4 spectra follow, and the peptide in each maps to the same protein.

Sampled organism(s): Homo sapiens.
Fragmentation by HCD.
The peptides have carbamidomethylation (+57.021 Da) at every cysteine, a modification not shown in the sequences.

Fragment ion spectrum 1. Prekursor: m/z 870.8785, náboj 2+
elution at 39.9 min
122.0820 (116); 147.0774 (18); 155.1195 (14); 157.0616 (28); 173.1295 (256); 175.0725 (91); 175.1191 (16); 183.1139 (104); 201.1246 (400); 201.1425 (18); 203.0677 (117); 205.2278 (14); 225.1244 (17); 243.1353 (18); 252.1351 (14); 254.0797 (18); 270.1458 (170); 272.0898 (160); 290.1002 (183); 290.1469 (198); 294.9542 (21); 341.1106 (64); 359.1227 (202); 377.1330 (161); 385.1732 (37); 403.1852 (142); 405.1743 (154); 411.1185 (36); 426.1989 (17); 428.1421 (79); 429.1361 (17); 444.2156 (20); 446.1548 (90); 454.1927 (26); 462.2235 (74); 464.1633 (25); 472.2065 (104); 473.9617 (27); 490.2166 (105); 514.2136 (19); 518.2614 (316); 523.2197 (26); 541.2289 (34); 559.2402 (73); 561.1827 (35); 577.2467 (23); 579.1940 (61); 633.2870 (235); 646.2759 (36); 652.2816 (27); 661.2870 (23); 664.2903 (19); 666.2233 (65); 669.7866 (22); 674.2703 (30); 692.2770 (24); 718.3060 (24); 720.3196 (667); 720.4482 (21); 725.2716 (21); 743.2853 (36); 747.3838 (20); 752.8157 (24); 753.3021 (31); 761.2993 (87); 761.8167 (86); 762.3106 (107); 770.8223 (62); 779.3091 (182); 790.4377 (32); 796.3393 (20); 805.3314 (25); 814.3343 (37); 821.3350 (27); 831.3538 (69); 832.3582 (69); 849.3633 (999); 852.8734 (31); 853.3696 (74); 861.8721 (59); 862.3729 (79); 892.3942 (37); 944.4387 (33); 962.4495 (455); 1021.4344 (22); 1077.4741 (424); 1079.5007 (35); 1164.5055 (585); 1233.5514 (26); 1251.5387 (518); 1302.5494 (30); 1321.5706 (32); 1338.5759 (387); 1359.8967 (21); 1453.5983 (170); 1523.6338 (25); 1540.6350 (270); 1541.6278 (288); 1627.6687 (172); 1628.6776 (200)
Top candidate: ISSDSSSDIESDLDRD (very strong, 99%)
Annotated peaks:
SS-CO internal	147.0774
SS-H2O internal	157.0616
a2	173.1295
SS internal	175.0725
b2-H2O	183.1139
b2	201.1246
SD internal	203.0677
IE-H2O internal	225.1244
IE internal	243.1353
b3-H2O	270.1458
SSD-H2O internal	272.0898
SSD internal	290.1002
y2	290.1469
SSDS internal	377.1330
b4-H2O	385.1732
b4	403.1852
y3	405.1743
a5	462.2235
b5-H2O	472.2065
b5	490.2166
y4	518.2614
b6-H2O	559.2402
b6	577.2467
y5	633.2870
b7-H2O	646.2759
y12²⁺	669.7866
y13-H2O²⁺	718.3060
y6	720.3196
b8-H2O	761.2993
y14-H2O²⁺	761.8167
y14-NH3²⁺	762.3106
y14²⁺	770.8223
b8	779.3091
y15-H2O²⁺	805.3314
y15²⁺	814.3343
y7-H2O	831.3538
y7-H2O+i	832.3582
y7	849.3633
parent-H2O²⁺	861.8721
parent-NH3²⁺	862.3729
b9	892.3942
y8-H2O	944.4387
y8	962.4495
b10	1021.4344
y9	1077.4741
y10	1164.5055
y11	1251.5387
y12	1338.5759
y13	1453.5983
y14	1540.6350
y14+i	1541.6278
y15	1627.6687
y15+i	1628.6776

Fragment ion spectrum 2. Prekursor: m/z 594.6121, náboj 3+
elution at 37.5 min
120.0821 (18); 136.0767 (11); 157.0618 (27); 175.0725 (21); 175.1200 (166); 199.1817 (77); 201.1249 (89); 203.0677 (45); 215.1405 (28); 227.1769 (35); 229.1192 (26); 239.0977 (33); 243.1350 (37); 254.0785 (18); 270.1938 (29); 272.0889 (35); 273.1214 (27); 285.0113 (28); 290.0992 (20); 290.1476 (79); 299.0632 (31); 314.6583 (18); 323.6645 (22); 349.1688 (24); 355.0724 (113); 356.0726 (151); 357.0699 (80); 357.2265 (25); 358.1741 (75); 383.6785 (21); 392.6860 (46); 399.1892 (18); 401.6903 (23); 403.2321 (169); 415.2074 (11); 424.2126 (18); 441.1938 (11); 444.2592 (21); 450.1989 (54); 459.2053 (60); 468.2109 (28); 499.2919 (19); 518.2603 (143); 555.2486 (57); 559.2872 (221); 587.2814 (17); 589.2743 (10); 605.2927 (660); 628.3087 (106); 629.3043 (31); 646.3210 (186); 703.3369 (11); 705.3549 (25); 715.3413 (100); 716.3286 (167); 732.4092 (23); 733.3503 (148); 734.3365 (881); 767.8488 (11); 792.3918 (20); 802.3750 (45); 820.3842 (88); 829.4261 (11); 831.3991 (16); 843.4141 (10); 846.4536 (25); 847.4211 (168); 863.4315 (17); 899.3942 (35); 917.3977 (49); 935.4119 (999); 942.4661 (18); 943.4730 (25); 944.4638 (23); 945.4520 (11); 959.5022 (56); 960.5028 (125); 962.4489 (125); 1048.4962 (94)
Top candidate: RISSDSSSDIESDLDR (very strong, 99%)
Annotated peaks:
SS-H2O internal	157.0618
SS internal	175.0725
y1	175.1200
IS internal	201.1249
SD internal	203.0677
IE-CO internal	215.1405
DI internal	229.1192
IE internal	243.1350
b2	270.1938
SSD-H2O internal	272.0889
y2-NH3	273.1214
SSD internal	290.0992
y2	290.1476
b6-H2O²⁺	314.6583
b6²⁺	323.6645
b3	357.2265
b7-H2O²⁺	358.1741
b8-H2O²⁺	401.6903
y3	403.2321
y7-H2O²⁺	415.2074
y7²⁺	424.2126
b4	444.2592
b9-H2O²⁺	459.2053
b9²⁺	468.2109
y4	518.2603
b5	559.2872
y5-H2O	587.2814
b11²⁺	589.2743
y5	605.2927
b6-H2O	628.3087
b6	646.3210
a7	705.3549
b7-H2O	715.3413
b7-NH3	716.3286
b7	733.3503
y6	734.3365
a8	792.3918
b8-H2O	802.3750
b8	820.3842
y7	847.4211
b9-H2O	917.3977
b9	935.4119
y8	962.4489
b10	1048.4962

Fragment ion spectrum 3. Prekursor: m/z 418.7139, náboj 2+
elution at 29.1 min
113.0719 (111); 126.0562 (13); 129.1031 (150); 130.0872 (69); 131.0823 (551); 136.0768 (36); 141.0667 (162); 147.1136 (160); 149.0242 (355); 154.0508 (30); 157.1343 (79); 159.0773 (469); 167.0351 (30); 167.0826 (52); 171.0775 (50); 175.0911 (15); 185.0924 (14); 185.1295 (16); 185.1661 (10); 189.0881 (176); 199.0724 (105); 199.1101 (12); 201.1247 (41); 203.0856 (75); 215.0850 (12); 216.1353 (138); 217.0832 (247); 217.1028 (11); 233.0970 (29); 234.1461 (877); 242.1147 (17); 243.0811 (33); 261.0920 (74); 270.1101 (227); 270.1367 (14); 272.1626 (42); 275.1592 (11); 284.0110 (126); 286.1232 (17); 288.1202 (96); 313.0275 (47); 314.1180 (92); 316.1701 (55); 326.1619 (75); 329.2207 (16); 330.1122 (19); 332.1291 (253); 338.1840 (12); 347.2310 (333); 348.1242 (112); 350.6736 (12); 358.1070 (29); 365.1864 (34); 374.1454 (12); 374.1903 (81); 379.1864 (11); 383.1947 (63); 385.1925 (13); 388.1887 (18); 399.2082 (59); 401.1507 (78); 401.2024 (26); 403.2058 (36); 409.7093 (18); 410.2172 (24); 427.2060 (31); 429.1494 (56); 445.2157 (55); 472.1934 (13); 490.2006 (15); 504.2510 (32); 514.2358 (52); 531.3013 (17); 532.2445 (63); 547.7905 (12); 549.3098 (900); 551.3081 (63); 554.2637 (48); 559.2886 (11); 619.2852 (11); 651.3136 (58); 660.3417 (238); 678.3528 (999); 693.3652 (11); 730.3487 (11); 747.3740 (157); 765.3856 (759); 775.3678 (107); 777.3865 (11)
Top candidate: ASEMAISK (very strong, 99%)
Annotated peaks:
y1-H2O	129.1031
y1-NH3	130.0872
a2	131.0823
b2-H2O	141.0667
y1	147.1136
AI-CO internal	157.1343
b2	159.0773
MA-CO internal	175.0911
AI internal	185.1295
SE-CO internal	189.0881
SE-H2O internal	199.0724
y4-NH3²⁺	201.1247
MA internal	203.0856
y2-H2O	216.1353
SE internal	217.0832
EM-CO internal	233.0970
y2	234.1461
EM-H2O internal	243.0811
EM internal	261.0920
b3-H2O	270.1101
AIS internal	272.1626
y5²⁺	275.1592
b3	288.1202
EMA-H2O internal	314.1180
MAI internal	316.1701
y3-H2O	329.2207
SEM-H2O internal	330.1122
EMA internal	332.1291
y3	347.2310
SEM internal	348.1242
y7-H2O²⁺	374.1903
y7²⁺	383.1947
b4-H2O	401.1507
MAIS internal	403.2058
parent-H2O²⁺	409.7093
EMAI internal	445.2157
b5-H2O	472.1934
b5	490.2006
y5-H2O	531.3013
y5	549.3098
y6-H2O	660.3417
y6	678.3528
y7-H2O	747.3740
y7	765.3856

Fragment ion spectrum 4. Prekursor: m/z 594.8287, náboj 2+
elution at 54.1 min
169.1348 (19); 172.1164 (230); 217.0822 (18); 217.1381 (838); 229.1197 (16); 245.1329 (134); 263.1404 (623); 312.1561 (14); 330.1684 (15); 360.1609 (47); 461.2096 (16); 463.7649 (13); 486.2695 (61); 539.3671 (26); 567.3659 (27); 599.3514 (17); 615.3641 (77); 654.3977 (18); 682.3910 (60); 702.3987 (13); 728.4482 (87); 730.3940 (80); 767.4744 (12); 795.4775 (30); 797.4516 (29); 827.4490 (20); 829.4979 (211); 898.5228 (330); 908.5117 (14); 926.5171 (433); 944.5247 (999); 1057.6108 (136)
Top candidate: MIDTLRPVPF (very strong, 99%)
Annotated peaks:
DT internal	217.0822
a2	217.1381
ID internal	229.1197
b2	245.1329
y2	263.1404
IDT-H2O internal	312.1561
IDT internal	330.1684
b3	360.1609
b4	461.2096
b8²⁺	463.7649
DTLR internal	486.2695
y5	615.3641
a6	702.3987
y6	728.4482
b6	730.3940
b7	827.4490
y7	829.4979
a8	898.5228
b8-H2O	908.5117
b8	926.5171
y8	944.5247
y9	1057.6108

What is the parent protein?
Dual specificity protein phosphatase 6 (DUSP6, Q16828).

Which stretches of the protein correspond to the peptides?
MIDTLRPVPF (1-10), ASEMAISK (11-18), RISSDSSSDIESDLDR (171-186), ISSDSSSDIESDLDRD (172-187).

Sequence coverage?
Covered: 35 of 381 residues = 9%.